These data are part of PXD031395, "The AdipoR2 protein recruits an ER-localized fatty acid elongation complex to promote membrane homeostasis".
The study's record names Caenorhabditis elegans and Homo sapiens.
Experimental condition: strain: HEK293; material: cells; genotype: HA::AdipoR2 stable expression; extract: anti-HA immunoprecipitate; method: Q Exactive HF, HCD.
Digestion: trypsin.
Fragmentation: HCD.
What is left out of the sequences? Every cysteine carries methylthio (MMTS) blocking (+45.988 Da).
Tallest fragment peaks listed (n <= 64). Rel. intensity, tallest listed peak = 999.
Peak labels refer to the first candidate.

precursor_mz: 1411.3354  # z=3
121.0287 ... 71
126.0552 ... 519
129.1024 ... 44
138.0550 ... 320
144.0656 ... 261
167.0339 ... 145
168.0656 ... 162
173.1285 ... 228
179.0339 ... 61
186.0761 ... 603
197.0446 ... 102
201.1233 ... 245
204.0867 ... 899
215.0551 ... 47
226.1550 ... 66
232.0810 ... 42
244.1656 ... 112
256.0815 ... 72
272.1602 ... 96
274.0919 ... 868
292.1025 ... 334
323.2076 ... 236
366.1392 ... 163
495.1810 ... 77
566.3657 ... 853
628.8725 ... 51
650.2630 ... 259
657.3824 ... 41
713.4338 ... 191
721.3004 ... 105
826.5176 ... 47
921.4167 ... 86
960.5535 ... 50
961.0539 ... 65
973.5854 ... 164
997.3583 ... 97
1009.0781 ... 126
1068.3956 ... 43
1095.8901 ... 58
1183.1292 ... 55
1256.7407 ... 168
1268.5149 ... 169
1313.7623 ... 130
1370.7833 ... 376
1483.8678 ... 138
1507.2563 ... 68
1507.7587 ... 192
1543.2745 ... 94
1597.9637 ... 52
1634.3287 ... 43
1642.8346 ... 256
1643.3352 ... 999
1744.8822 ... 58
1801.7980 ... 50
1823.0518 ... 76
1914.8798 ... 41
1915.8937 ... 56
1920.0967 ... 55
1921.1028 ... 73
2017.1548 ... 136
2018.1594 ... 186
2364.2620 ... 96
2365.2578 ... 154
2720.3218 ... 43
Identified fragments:
* 244.1656 = y2 +PK
* 566.3657 = y5 +PPK
* 713.4338 = y6 +F
* 826.5176 = y7 +I
* 973.5854 = y8 +F
* 1256.7407 = y11 +PSV
* 628.8725 = y11++
* 1313.7623 = y12 +G
* 657.3824 = y12++
* 1370.7833 = y13 +G
* 1483.8678 = y14 +L
* 1823.0518 = y17 +PEL
* 1920.0967 = y18 +P
* 960.5535 = y18++
* 2017.1548 = y19 +P
* 1009.0781 = y19++
* 2364.2620 = y22 +PTC
* 1507.2563 = y28++
* 201.1233 = b2 +TV
* 272.1602 = b3 +A
* 921.4167 = b9
* 1268.5149 = b12 +PTC
* 1801.7980 = b17
* 1914.8798 = b18 +L
* 129.1024 = y1-H2O
* 226.1550 = y2-H2O
* 173.1285 = a2
* 138.0550 = ox HexNAc fragment
* 144.0656 = ox HexNAc fragment
* 168.0656 = ox HexNAc-2H2O
* 186.0761 = ox HexNAc-H2O
* 204.0867 = ox HexNAc
* 274.0919 = ox NeuAc-H2O
* 292.1025 = ox NeuAc
* 366.1392 = ox HexHexNAc
* 1642.8346 = Y0++
* 323.2076 = int. PPK
* 650.2630 = int. PSTCSK
* 961.0539 = y18++ 13C
* 1507.7587 = y28++ 13C
* 1915.8937 = b18 13C
* 1921.1028 = y18 13C
* 2018.1594 = y19 13C
* 2365.2578 = y22 13C
Putative peptide: TVAPSTCSKPTCPPPELLGGPSVFIFPPKPK plus O-linked sugar of composition HexNAc1Hex1NeuAc2 (+947.323 Da), site not determined
Chance of being right: 0.90
Runners-up: none